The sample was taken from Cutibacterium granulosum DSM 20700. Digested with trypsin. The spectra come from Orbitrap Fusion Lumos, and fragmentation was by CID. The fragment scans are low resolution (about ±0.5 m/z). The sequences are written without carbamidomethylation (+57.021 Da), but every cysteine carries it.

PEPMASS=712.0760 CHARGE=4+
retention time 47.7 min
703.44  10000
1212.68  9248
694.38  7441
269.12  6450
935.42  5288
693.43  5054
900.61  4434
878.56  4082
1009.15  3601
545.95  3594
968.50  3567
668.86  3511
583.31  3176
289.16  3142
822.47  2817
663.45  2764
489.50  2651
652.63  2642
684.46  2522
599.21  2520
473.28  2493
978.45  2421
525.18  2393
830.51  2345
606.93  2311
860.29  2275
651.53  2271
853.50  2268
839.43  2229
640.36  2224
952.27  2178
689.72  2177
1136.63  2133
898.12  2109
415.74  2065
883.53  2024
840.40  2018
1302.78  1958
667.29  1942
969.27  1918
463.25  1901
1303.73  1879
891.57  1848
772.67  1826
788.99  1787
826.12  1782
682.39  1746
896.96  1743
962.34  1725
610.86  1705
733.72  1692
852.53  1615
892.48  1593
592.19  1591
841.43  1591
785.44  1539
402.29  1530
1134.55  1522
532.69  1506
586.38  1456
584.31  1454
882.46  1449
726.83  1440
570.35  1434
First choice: HMTIWGNHSSTQYPDLFHTEVCGK
How sure: 99%
Not ruled out: nothing close
PTMs: only the fixed ones
Elemental formula: C125H181N35O38S2
Monoisotopic mass: 2844.2748 Da
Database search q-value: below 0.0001
Neutral mass: 2844.275 Da
Stretches of unproven order: H1-M2, T3-S9, S10-Q12, P14-D15, L16-F17, V21-G23
Fragment matches:
mz,ion
269.12,b2
415.74,y7^2+
463.25,y4
545.95,y9^2+
592.19,y5
693.43,y6
733.72,y12^2+
772.67,b13^2+
830.51,y7
878.56,b15^2+
891.57,y15^2+
900.61,b23^3+
1134.55,b10-17
1302.78,y11
1303.73,y11 isotope